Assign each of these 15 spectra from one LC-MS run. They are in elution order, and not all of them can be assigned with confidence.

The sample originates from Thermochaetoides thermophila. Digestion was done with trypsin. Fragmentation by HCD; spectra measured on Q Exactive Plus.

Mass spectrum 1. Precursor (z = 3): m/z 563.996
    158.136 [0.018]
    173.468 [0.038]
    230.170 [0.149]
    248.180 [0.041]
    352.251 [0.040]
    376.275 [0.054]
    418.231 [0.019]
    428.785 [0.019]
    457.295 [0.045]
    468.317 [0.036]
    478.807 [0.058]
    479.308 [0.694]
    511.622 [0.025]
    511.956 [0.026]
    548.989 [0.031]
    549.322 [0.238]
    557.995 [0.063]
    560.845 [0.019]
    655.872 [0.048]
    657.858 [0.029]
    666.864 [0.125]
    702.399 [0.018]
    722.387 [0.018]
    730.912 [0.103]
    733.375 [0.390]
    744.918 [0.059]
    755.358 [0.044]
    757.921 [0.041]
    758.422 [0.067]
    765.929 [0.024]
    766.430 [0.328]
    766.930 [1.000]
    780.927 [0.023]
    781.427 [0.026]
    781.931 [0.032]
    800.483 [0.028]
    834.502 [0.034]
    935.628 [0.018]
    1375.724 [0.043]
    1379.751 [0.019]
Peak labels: [(376.275, "y1 +K[TMT6plex]"), (935.628, "y4 +TTK[TMT6plex]"), (468.317, "y4++"), (702.399, "y8++"), (418.231, "b2 +[TMT6plex]-GM"), (755.358, "b5 +TVD[Cation:Na]"), (657.858, "b8++ +TTK[TMT6plex]"), (557.995, "precursor-H2O+++"), (230.170, "cleaved tag")]
Proposed sequence: [TMT6plex]-GMTVDTTK[TMT6plex]K[TMT6plex] and a sodium ion in place of a proton (+21.982 Da), position not fixed by the fragments
Match confidence: possible

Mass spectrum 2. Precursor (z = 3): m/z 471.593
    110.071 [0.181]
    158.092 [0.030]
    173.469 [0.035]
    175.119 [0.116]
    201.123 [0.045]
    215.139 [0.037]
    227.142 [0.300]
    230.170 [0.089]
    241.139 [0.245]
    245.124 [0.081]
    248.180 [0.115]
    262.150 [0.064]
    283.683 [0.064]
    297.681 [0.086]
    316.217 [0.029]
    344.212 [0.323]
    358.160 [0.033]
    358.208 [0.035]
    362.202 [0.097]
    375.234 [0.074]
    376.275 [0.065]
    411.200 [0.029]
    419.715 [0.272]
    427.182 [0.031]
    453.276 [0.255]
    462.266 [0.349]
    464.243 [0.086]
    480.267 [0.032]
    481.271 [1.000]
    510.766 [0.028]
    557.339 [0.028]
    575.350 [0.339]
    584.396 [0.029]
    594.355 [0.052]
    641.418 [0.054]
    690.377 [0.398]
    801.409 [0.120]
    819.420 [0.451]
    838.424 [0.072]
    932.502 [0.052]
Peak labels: [(175.119, "y1 +R"), (262.150, "y2 +S"), (375.234, "y3 +I"), (462.266, "y4 +S"), (575.350, "y5 +L"), (690.377, "y6 +D"), (819.420, "y7 +E"), (932.502, "y8 +L"), (344.212, "b1 +[TMT6plex]-N"), (481.271, "b2 +H"), (241.139, "b2++"), (594.355, "b3 +L"), (297.681, "b3++"), (362.202, "b4++ +E"), (838.424, "b5 +D"), (419.715, "b5++"), (158.092, "y1-NH3"), (245.124, "y2-NH3"), (358.208, "y3-NH3"), (557.339, "y5-H2O"), (801.409, "y7-H2O"), (464.243, "b2-NH3"), (411.200, "b5-NH3++"), (510.766, "b7-H2O++"), (316.217, "a1"), (453.276, "a2"), (201.123, "int(LS)"), (358.160, "int(LED)"), (110.071, "Imm-H"), (230.170, "cleaved tag")]
Proposed sequence: [TMT6plex]-NHLEDLSISR
Match confidence: confident
Residues the ladder does not order: none

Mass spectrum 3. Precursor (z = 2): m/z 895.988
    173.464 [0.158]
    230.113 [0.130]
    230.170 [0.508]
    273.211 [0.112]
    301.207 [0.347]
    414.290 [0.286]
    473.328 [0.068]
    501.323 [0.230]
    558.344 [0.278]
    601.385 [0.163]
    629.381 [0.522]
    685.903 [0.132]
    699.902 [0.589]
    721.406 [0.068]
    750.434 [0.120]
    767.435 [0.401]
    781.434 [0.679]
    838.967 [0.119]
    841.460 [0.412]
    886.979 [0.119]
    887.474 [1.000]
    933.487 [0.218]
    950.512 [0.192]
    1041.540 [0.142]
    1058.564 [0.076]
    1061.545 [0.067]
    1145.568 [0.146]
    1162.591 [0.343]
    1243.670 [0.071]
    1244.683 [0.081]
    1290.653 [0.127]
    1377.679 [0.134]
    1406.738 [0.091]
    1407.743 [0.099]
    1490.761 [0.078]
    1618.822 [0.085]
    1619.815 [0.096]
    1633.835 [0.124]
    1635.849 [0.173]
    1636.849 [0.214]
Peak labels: [(230.113, "y2 +PN"), (750.434, "y4 +K[TMT6plex]Y"), (950.512, "y6 +AE"), (1162.591, "y8 +PD"), (1290.653, "y10 +GA"), (1377.679, "y11 +S"), (1490.761, "y12 +L"), (301.207, "b1 +[TMT6plex]-A"), (414.290, "b2 +L"), (501.323, "b3 +S"), (558.344, "b4 +G"), (629.381, "b5 +A"), (841.460, "b7 +PD"), (1041.540, "b9 +AE"), (699.902, "b10++ +K[TMT6plex]"), (781.434, "b11++ +Y"), (933.487, "y6-NH3"), (1145.568, "y8-NH3"), (273.211, "a1"), (473.328, "a3"), (601.385, "a5"), (886.979, "precursor-H2O++"), (887.474, "precursor-NH3++"), (721.406, "int(AEK[TMT6plex]Y)"), (230.170, "cleaved tag")]
Proposed sequence: [TMT6plex]-ALSGAPDAEK[TMT6plex]YPN
Match confidence: confident
Peptide ends: one end was not made by the enzyme
Residues the ladder does not order: P6-D7, A8-E9, P12-N13

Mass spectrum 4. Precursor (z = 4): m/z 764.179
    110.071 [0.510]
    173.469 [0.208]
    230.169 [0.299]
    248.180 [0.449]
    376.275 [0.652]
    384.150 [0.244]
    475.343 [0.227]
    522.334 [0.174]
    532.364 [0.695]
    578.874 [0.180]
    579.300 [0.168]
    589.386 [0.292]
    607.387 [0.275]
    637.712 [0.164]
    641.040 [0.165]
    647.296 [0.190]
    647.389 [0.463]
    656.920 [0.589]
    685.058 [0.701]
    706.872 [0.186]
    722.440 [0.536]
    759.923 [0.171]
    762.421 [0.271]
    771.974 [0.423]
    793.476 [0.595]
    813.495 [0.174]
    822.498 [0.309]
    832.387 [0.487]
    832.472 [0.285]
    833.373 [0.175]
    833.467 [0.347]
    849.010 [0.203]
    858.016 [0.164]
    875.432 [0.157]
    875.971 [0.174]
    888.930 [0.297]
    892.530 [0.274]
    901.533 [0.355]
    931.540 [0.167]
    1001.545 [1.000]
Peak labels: [(376.275, "y1 +K[TMT6plex]"), (475.343, "y2 +V"), (532.364, "y3 +G"), (647.389, "y4 +N[Deamidated]"), (762.421, "y5 +D"), (1001.545, "y8 +PAA"), (522.334, "b6++"), (578.874, "b7++ +I"), (607.387, "b8++ +G"), (656.920, "b9++ +V"), (722.440, "b10++ +M"), (771.974, "b11++ +V"), (822.498, "b12++ +T"), (858.016, "b13++ +A"), (901.533, "b14++ +S"), (685.058, "b16+++ +HN"), (813.495, "b12-H2O++"), (849.010, "b13-H2O++"), (892.530, "b14-H2O++"), (759.923, "precursor-NH3++++"), (110.071, "Imm-H"), (230.169, "cleaved tag")]
Proposed sequence: [TMT6plex]-K[TMT6plex]LGGQTIGVMVTASHNPAADN[Deamidated]GVK[TMT6plex]
Match confidence: confident
Residues the ladder does not order: K1-T6, H15-N16, P17-A19

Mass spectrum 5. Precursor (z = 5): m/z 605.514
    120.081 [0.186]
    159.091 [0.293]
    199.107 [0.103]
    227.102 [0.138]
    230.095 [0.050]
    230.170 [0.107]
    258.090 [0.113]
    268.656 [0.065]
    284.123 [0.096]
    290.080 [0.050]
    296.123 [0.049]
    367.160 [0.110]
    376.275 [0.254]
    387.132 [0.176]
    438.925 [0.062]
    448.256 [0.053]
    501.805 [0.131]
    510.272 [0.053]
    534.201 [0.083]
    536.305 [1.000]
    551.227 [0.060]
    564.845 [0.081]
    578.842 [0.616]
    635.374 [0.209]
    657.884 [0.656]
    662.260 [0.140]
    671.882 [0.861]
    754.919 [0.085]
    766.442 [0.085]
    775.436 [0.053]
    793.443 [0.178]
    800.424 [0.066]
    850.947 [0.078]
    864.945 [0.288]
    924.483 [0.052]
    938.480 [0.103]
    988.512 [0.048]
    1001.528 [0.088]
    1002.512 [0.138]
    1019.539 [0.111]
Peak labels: [(376.275, "y1 +K[TMT6plex]"), (536.305, "y2 +C[Carbamidomethyl]"), (268.656, "y2++"), (635.374, "y3 +V"), (793.443, "y5 +GT"), (1019.539, "y7 +PE"), (510.272, "y7++"), (501.805, "b7++"), (578.842, "b9++ +PG"), (671.882, "b10++ +W"), (448.256, "b10+++"), (800.424, "b12++ +PC[Carbamidomethyl]"), (864.945, "b13++ +E"), (938.480, "b14++ +F"), (1002.512, "b15++ +Q"), (1001.528, "y7-H2O"), (775.436, "b5-NH3"), (199.107, "int(PE-CO)"), (227.102, "int(PE)"), (230.095, "int(PC[Carbamidomethyl]-CO)"), (258.090, "int(PC[Carbamidomethyl])"), (284.123, "int(PEG)"), (290.080, "int(C[Carbamidomethyl]E)"), (387.132, "int(PC[Carbamidomethyl]E)"), (534.201, "int(PC[Carbamidomethyl]EF)"), (662.260, "int(PC[Carbamidomethyl]EFQ)"), (120.081, "Imm-F"), (159.091, "Imm-W"), (230.170, "cleaved tag")]
Proposed sequence: [TMT6plex]-THAPRPLPGWPC[Carbamidomethyl]EFQPEGTVC[Carbamidomethyl]K[TMT6plex] via the M+1 peak
Match confidence: confident
Residues the ladder does not order: T1-L7, P8-G9, P11-C12, P16-E17, G18-T19

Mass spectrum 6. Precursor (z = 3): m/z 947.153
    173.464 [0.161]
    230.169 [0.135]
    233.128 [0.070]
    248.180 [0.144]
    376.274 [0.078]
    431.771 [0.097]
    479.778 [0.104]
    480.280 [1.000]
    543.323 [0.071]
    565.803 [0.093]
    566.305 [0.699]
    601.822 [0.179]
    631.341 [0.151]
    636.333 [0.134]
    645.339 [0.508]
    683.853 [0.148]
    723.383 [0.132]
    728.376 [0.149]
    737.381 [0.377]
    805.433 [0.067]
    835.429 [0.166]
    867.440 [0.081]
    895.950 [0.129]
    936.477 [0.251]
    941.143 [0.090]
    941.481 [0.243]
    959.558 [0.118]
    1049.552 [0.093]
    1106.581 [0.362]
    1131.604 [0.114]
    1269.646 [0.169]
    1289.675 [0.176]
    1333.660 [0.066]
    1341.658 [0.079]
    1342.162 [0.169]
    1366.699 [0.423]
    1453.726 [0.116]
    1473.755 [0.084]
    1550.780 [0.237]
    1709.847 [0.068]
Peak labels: [(543.323, "y5"), (835.429, "y7 +YE"), (936.477, "y8 +T"), (1049.552, "y9 +L"), (1106.581, "y10 +G"), (1269.646, "y11 +Y"), (1366.699, "y12 +P"), (683.853, "y12++"), (1453.726, "y13 +S"), (1550.780, "y14 +P"), (959.558, "b4"), (480.280, "b4++"), (1131.604, "b6 +GD"), (566.305, "b6++"), (601.822, "b7++ +A"), (1289.675, "b8 +S"), (645.339, "b8++"), (1473.755, "b10 +PS"), (737.381, "b10++"), (867.440, "b12++ +PY"), (895.950, "b13++ +G"), (636.333, "b8-H2O++"), (728.376, "b10-H2O++"), (941.143, "precursor-H2O+++"), (941.481, "precursor-NH3+++"), (230.169, "cleaved tag")]
Proposed sequence: [TMT6plex]-EK[TMT6plex]QN[Deamidated]GDASPSPYGLTYEITGPR
Match confidence: probable
Residues the ladder does not order: E1-N4, G5-D6, Y16-E17, I18-R22

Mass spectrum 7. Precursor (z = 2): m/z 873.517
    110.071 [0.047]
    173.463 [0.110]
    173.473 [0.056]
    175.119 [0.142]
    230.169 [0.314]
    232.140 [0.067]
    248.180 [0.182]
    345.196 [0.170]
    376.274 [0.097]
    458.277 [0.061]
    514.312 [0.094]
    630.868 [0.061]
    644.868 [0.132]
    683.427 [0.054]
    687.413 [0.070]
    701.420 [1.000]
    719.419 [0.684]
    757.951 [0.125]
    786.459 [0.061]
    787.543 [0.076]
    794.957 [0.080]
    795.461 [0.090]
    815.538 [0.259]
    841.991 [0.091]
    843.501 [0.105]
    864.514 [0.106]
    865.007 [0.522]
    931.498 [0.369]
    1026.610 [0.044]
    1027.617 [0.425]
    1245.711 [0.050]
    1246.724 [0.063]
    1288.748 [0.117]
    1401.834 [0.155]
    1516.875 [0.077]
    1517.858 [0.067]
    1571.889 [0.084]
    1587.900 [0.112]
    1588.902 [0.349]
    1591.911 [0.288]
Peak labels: [(175.119, "y1 +R"), (232.140, "y2 +G"), (719.419, "y6"), (931.498, "y8 +PD"), (345.196, "b1 +[TMT6plex]-D"), (458.277, "b2 +I"), (815.538, "b3 +K[TMT6plex]"), (1027.617, "b5 +PD"), (514.312, "b5++"), (644.868, "b7++ +NF"), (757.951, "b9++ +LI"), (786.459, "b10++ +G"), (787.543, "a3"), (864.514, "precursor-H2O++"), (865.007, "precursor-NH3++"), (683.427, "int(IK[TMT6plex]PD)"), (230.169, "cleaved tag")]
Proposed sequence: [TMT6plex]-DIK[TMT6plex]PDNFLIGR
Match confidence: confident
Residues the ladder does not order: P4-D5, N6-F7

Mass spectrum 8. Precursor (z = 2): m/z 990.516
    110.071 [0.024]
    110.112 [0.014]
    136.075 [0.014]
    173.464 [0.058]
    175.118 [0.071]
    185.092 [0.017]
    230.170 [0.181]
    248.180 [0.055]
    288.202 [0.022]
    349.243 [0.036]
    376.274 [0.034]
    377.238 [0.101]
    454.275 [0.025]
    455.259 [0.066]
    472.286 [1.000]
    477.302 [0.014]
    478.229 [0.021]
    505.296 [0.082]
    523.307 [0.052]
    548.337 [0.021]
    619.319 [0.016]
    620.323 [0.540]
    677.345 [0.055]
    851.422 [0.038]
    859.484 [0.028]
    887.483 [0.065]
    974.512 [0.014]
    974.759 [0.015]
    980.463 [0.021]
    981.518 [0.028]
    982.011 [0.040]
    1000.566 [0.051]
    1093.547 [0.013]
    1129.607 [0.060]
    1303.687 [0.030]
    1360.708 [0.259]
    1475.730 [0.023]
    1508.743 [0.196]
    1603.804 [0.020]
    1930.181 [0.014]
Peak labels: [(175.118, "y1 +R"), (288.202, "y2 +I"), (472.286, "y4 +PS"), (851.422, "y7 +TYD"), (980.463, "y8 +E"), (1093.547, "y9 +L"), (1303.687, "y11 +PL"), (1360.708, "y12 +G"), (1475.730, "y13 +N[Deamidated]"), (1603.804, "y14 +Q"), (377.238, "b1 +[TMT6plex]-F"), (505.296, "b2 +Q"), (620.323, "b3 +N[Deamidated]"), (677.345, "b4 +G"), (887.483, "b6 +PL"), (1000.566, "b7 +L"), (1129.607, "b8 +E"), (1508.743, "b11 +TYD"), (454.275, "y4-H2O"), (455.259, "y4-NH3"), (349.243, "a1"), (477.302, "a2"), (859.484, "a6"), (981.518, "precursor-H2O++"), (185.092, "int(PS)"), (136.075, "Imm-Y"), (230.170, "cleaved tag"), (982.011, "precursor-H2O++ isotope")]
Proposed sequence: [TMT6plex]-FQN[Deamidated]GPLLETYDPSIR
Match confidence: confident
Residues the ladder does not order: P5-L6, T9-D11, P12-S13

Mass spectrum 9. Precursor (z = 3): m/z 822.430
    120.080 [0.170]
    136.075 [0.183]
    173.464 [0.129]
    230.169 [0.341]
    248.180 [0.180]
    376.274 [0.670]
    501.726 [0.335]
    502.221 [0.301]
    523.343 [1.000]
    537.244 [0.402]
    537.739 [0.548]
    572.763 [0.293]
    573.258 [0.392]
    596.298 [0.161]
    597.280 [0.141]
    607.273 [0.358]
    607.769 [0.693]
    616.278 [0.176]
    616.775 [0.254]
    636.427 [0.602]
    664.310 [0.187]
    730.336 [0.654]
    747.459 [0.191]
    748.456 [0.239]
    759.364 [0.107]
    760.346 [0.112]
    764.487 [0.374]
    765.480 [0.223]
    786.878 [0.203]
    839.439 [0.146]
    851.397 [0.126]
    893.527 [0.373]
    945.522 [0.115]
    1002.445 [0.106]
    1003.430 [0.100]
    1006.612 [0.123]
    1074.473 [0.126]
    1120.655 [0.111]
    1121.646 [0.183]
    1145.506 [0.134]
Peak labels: [(376.274, "y1 +K[TMT6plex]"), (523.343, "y2 +F"), (636.427, "y3 +L"), (764.487, "y4 +Q"), (893.527, "y5 +E"), (1006.612, "y6 +L"), (1120.655, "y7 +N"), (597.280, "b3 +[TMT6plex]-N[Deamidated]DH"), (760.346, "b4 +Y"), (1003.430, "b7 +GGE"), (502.221, "b7++"), (1074.473, "b8 +A"), (537.739, "b8++"), (1145.506, "b9 +A"), (573.258, "b9++"), (616.775, "b10++ +S"), (730.336, "b12++ +LN"), (786.878, "b13++ +L"), (851.397, "b14++ +E"), (747.459, "y4-NH3"), (607.769, "b10-H2O++"), (664.310, "b11-H2O++"), (120.080, "Imm-F"), (136.075, "Imm-Y"), (230.169, "cleaved tag")]
Proposed sequence: [TMT6plex]-N[Deamidated]DHYGGEAASLNLEQLFK[TMT6plex]
Match confidence: probable
Residues the ladder does not order: N1-H3, G5-E7

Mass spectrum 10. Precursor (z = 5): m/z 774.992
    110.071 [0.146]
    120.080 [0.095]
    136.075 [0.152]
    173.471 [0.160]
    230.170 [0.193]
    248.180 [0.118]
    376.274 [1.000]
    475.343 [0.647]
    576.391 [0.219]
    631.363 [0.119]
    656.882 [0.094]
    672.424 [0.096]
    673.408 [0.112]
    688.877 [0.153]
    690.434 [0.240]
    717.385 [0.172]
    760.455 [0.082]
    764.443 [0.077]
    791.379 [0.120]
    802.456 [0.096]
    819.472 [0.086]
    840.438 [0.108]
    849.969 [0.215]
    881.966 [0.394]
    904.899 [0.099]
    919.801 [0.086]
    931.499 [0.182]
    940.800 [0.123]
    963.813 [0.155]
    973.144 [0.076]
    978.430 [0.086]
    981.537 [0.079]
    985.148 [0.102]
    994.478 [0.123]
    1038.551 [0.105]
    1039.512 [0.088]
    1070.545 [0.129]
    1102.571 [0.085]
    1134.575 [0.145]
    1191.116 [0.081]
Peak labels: [(376.274, "y1 +K[TMT6plex]"), (475.343, "y2 +V"), (576.391, "y3 +T"), (690.434, "y4 +N"), (819.472, "y5 +E"), (791.379, "b5"), (631.363, "b7++ +IK[TMT6plex]"), (688.877, "b8++ +D"), (717.385, "b9++ +G"), (881.966, "b12++ +LTD"), (931.499, "b13++ +V"), (1070.545, "b15++ +YD"), (1134.575, "b16++ +Q"), (1191.116, "b17++ +I"), (940.800, "b21+++"), (672.424, "y4-H2O"), (673.408, "y4-NH3"), (802.456, "y5-NH3"), (110.071, "Imm-H"), (136.075, "Imm-Y"), (230.170, "cleaved tag")]
Proposed sequence: [TMT6plex]-M[Oxidation]EDGLIK[TMT6plex]DGLTDVYDQIHMGNC[Carbamidomethyl]AENTVK[TMT6plex] via the M+1 peak
Match confidence: confident
Residues the ladder does not order: M1-L5, I6-K7, L10-D12, Y14-D15, H18-N21, C22-A23

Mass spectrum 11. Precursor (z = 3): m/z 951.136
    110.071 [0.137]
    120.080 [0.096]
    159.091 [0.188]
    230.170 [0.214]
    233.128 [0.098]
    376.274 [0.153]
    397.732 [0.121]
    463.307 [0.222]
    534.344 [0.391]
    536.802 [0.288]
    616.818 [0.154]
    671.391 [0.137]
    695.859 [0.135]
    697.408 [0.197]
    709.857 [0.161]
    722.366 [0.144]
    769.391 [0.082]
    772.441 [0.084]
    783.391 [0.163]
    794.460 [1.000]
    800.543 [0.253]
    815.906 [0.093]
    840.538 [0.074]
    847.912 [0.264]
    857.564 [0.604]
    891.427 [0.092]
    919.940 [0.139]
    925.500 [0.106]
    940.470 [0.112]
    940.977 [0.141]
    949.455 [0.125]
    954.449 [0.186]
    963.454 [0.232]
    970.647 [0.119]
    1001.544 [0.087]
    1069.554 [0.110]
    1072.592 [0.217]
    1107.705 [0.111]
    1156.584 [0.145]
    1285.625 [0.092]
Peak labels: [(376.274, "y1 +K[TMT6plex]"), (463.307, "y2 +S"), (534.344, "y3 +A"), (697.408, "y4 +Y"), (794.460, "y5 +P"), (397.732, "y5++"), (925.500, "y6 +M"), (1069.554, "y8 +GS"), (1156.584, "y9 +S"), (1285.625, "y10 +E"), (1072.592, "b7"), (536.802, "b7++"), (616.818, "b8++ +C[Carbamidomethyl]"), (709.857, "b9++ +W"), (783.391, "b10++ +F"), (847.912, "b11++ +E"), (891.427, "b12++ +S"), (919.940, "b13++ +G"), (963.454, "b14++ +S"), (954.449, "b14-H2O++"), (120.080, "Imm-F"), (159.091, "Imm-W"), (230.170, "cleaved tag")]
Proposed sequence: [TMT6plex]-RVPEVFDC[Carbamidomethyl]WFESGSMPYASK[TMT6plex] via the M+1 peak
Match confidence: confident
Residues the ladder does not order: R1-D7

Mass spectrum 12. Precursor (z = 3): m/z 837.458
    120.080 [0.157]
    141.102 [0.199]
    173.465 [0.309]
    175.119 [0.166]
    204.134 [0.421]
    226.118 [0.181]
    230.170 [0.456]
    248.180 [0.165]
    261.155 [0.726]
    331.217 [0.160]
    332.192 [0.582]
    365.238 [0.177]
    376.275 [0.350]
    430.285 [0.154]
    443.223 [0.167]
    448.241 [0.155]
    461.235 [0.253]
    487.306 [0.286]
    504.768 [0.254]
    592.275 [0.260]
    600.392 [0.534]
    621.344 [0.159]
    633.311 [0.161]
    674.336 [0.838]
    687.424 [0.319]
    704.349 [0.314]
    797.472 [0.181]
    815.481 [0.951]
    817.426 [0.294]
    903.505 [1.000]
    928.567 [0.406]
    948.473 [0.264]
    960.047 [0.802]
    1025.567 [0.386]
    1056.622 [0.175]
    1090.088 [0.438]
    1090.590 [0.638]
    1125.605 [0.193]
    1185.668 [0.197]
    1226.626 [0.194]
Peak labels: [(376.275, "y1 +K[TMT6plex]"), (1226.626, "y8"), (331.217, "b1 +[TMT6plex]-T"), (430.285, "b2 +V"), (487.306, "b3 +G"), (600.392, "b4 +L"), (687.424, "b5 +S"), (815.481, "b6 +Q"), (928.567, "b7 +L"), (1056.622, "b8 +Q"), (1185.668, "b9 +E"), (797.472, "b6-H2O"), (230.170, "cleaved tag")]
Proposed sequence: [TMT6plex]-TVGLSQLQEVYELM[Carbamidomethyl]EAGK[TMT6plex]
Match confidence: possible
Other candidates: [TMT6plex]-TVGLSQLQEVYE[Carbamidomethyl]LMEAGK[TMT6plex], unlikely; [TMT6plex]-TVGLSQLQEVYELME[Carbamidomethyl]AGK[TMT6plex], unlikely

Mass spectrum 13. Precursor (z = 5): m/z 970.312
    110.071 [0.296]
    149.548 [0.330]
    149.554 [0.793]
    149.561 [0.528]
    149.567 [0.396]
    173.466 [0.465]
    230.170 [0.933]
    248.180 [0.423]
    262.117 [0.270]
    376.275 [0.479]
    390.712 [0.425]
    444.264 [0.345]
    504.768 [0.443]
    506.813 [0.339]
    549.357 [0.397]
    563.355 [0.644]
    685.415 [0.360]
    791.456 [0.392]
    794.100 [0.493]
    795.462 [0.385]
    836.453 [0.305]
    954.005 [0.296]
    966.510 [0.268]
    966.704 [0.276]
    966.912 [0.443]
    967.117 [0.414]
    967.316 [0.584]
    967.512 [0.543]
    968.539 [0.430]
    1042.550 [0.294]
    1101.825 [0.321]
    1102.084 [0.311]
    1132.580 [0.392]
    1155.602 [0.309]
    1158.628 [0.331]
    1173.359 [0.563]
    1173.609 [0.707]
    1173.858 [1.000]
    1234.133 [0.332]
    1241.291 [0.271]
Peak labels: [(376.275, "y1 +K[TMT6plex]"), (836.453, "y5"), (968.539, "y12++"), (1234.133, "y17++"), (1241.291, "y28+++"), (444.264, "b2 +[TMT6plex]-VD"), (506.813, "b5++ +K[TMT6plex]PN"), (563.355, "b6++ +L"), (685.415, "b8++ +PF"), (791.456, "b10++ +PD"), (794.100, "b17+++"), (966.510, "precursor-H2O^5"), (966.704, "precursor-NH3^5"), (230.170, "cleaved tag"), (966.912, "precursor-NH3^5 isotope"), (967.117, "precursor-NH3^5 2nd isotope"), (967.316, "precursor-NH3^5 3rd isotope")]
Proposed sequence: [TMT6plex]-VDK[TMT6plex]PNLPFPDVAERVEDASEEDLK[TMT6plex]NWESLTETEK[TMT6plex] via the M+1 peak
Match confidence: probable
Residues the ladder does not order: V1-D2, K3-N5, P7-F8, P9-D10, V11-D17, A18-D22, L23-L29, T30-E33

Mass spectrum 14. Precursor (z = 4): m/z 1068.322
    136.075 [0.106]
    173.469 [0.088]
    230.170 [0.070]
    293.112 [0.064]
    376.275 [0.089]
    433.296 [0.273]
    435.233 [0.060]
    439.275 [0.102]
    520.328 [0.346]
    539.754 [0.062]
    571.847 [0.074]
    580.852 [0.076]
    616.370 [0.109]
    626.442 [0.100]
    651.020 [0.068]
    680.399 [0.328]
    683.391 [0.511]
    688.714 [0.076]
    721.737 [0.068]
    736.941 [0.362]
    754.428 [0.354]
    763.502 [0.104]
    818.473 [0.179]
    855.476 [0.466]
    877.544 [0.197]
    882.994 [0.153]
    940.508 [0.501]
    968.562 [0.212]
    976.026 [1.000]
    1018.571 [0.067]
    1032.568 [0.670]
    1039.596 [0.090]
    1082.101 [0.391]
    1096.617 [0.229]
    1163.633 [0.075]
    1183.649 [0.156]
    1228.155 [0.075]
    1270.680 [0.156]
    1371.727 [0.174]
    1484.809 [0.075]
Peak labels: [(376.275, "y1 +K[TMT6plex]"), (433.296, "y2 +G"), (520.328, "y3 +S"), (683.391, "y4 +Y"), (754.428, "y5 +A"), (855.476, "y6 +T"), (968.562, "y7 +L"), (1039.596, "y8 +A"), (1096.617, "y9 +G"), (1183.649, "y10 +S"), (1270.680, "y11 +S"), (1371.727, "y12 +T"), (1484.809, "y13 +I"), (626.442, "b4"), (763.502, "b5 +H"), (877.544, "b6 +N"), (439.275, "b6++"), (580.852, "b9++ +PSV"), (616.370, "b10++ +A"), (680.399, "b11++ +Q"), (736.941, "b12++ +L"), (818.473, "b13++ +Y"), (882.994, "b14++ +E"), (940.508, "b15++ +D"), (976.026, "b16++ +A"), (1032.568, "b17++ +L"), (1082.101, "b18++ +V"), (1163.633, "b19++ +Y"), (1228.155, "b20++ +E"), (571.847, "b9-H2O++"), (293.112, "int(YE)"), (136.075, "Imm-Y"), (230.170, "cleaved tag")]
Proposed sequence: [TMT6plex]-VAIIHNPSVAQLYEDALVYETGTAITSSGALTAYSGK[TMT6plex] via the M+1 peak
Match confidence: confident
Residues the ladder does not order: V1-I4, P7-V9, T21-A24

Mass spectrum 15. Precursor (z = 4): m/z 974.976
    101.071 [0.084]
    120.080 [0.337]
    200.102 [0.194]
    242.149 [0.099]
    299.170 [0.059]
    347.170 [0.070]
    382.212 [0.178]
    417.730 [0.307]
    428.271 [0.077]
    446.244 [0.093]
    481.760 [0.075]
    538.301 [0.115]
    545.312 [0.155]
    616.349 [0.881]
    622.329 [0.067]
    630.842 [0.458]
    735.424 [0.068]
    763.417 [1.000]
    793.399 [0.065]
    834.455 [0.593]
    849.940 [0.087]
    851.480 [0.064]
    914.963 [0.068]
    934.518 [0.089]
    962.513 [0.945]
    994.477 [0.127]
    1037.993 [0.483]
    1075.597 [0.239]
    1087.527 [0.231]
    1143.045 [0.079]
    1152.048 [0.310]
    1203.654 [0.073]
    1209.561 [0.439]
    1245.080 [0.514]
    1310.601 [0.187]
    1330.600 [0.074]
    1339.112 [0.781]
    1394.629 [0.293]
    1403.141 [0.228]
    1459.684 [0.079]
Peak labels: [(428.271, "y3 +RPR"), (793.399, "y14++"), (849.940, "y15++ +L"), (994.477, "y17++ +C[Carbamidomethyl]E"), (1037.993, "y18++ +S"), (1087.527, "y19++ +V"), (1152.048, "y20++ +E"), (1209.561, "y21++ +D"), (1245.080, "y22++ +A"), (446.244, "b2 +[TMT6plex]-TD"), (545.312, "b3 +V"), (616.349, "b4 +A"), (763.417, "b5 +F"), (834.455, "b6 +A"), (962.513, "b7 +Q"), (1075.597, "b8 +L"), (1203.654, "b9 +Q"), (1143.045, "y20-H2O++"), (735.424, "a5"), (934.518, "a7"), (200.102, "int(AQ)"), (242.149, "int(QL)"), (299.170, "int(LQG)"), (347.170, "int(FAQ)"), (101.071, "Imm-Q"), (120.080, "Imm-F")]
Proposed sequence: [TMT6plex]-TDVAFAQLQGM[Oxidation]ADEVSC[Carbamidomethyl]ELLTTGNEEANVERPR via the M+1 peak
Match confidence: probable
Residues the ladder does not order: T1-D2, G10-M11, C17-E18, L20-E30, R31-R33